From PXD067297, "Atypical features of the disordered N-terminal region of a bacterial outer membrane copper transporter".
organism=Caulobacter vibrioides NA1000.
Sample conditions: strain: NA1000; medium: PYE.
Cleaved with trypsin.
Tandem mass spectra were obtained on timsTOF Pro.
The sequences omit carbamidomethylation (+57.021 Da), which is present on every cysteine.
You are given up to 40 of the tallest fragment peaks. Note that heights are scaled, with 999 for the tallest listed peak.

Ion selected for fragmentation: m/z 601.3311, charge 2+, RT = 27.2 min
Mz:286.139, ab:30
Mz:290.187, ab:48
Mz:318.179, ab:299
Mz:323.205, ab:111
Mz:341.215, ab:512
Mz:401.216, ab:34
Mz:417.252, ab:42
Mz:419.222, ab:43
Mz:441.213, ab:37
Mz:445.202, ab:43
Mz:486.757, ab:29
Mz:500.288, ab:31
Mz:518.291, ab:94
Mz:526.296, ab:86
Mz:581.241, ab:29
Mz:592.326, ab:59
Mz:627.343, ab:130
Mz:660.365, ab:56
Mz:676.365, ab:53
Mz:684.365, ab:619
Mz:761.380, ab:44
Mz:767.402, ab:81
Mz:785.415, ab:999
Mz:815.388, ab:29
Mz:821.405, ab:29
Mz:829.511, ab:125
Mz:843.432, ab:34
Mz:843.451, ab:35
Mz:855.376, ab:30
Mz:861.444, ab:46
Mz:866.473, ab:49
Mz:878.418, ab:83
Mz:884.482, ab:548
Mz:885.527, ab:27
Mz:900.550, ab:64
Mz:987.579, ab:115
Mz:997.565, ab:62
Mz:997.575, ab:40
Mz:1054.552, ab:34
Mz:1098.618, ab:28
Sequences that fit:
1. GFIVTGTGQPPK 99%
Precursor error: -2.2 ppm
Intensity explained: 80%
Backbone bonds with an ion: 7 of 11
From protein: 3-phosphoshikimate 1-carboxyvinyltransferase (aroA, B8H6A8)
Location: 375-386
Taxon: Caulobacter vibrioides
Precursor neutral mass: 1200.648 Da
Order taken from the database: G1-F2, G8-Q9, P10-K12
Peak labels: 785.415 [y8], 684.365 [y7], 884.482 [y9], 341.215 [y3], 318.179 [b3], 627.343 [y6], 323.205 [y3-H2O], 518.291 [b5], 526.296 [y5], 767.402 [y8-H2O], 997.565 [y10], 592.326 [precursor-H2O++], 676.365 [b7], 866.473 [y9-H2O], 290.187 [a3], 861.444 [b9], 417.252 [b4], 843.432 [b9-H2O], 500.288 [b5-H2O]